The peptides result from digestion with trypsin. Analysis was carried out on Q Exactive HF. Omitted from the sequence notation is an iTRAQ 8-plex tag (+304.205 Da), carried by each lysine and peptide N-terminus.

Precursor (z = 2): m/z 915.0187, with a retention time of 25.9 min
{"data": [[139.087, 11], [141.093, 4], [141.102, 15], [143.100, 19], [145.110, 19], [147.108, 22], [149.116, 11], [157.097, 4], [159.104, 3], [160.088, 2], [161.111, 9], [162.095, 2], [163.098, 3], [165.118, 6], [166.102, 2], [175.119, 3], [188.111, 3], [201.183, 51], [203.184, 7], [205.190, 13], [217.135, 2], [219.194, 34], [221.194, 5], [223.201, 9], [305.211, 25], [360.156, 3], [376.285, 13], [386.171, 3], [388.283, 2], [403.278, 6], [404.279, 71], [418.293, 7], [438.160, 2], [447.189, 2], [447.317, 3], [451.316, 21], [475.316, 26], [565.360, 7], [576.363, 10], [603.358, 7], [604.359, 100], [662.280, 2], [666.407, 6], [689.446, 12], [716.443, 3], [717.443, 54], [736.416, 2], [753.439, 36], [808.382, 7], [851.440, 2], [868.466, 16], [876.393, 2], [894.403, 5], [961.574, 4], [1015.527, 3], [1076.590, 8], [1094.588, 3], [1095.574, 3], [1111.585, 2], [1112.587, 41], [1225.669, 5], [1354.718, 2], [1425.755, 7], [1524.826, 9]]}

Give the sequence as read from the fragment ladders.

Precursor m/z 915.0187 at 2+ works out to 1828.023 Da neutral mass.

y ions read from the C-terminal end; the starting point is water plus a proton (19.018):
y1 451.316: +432.298 = K(+304.21)
y2 565.360: +114.044 = N
y3 666.407: +101.047 = T
y4 753.439: +87.032 = S
y5 868.466: +115.027 = perhaps D
y6 1015.527: +147.061 = F
y7 1112.587: +97.060 = P
y8 1225.669: +113.082 = L/I
y9 1354.718: +129.049 = E
y10 1425.755: +71.037 = A
Remainder from the last y ion to MH+: 403.28 = V with the terminal +304.21

The b ladder begins at 1.007 (a proton) and is read from the N-terminus:
b1 404.279: +403.272 = V with the terminal +304.21
b2 475.316: +71.037 = A
b3 604.359: +129.043 = E
b4 717.443: +113.084 = L/I
b(n) 1076.590: +359.147 = a gap that this step does not resolve

Reading, N- to C-terminus: VAELPF[115.027]STNK (unresolved stretches are given as masses). Read L as L or I.

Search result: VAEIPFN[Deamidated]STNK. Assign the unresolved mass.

- N[Deamidated]: calculated 115.027, observed 115.027
Total: 1828.019 Da calculated, 1828.023 Da from the precursor.

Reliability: firm
Labelled peaks: 451.316 (y1), 565.360 (y2), 666.407 (y3), 753.439 (y4), 868.466 (y5), 1015.527 (y6), 1112.587 (y7), 1225.669 (y8), 1354.718 (y9), 1425.755 (y10), 404.279 (b1), 475.316 (b2), 604.359 (b3), 717.443 (b4), 1076.590 (b7), 736.416 (y4-NH3), 851.440 (y5-NH3), 376.285 (a1), 576.363 (a3), 689.446 (a4), 360.156 (internal PFN[Deamidated]), 447.189 (internal PFN[Deamidated]S), 662.280 (internal PFN[Deamidated]STN), 305.211 (cleaved tag)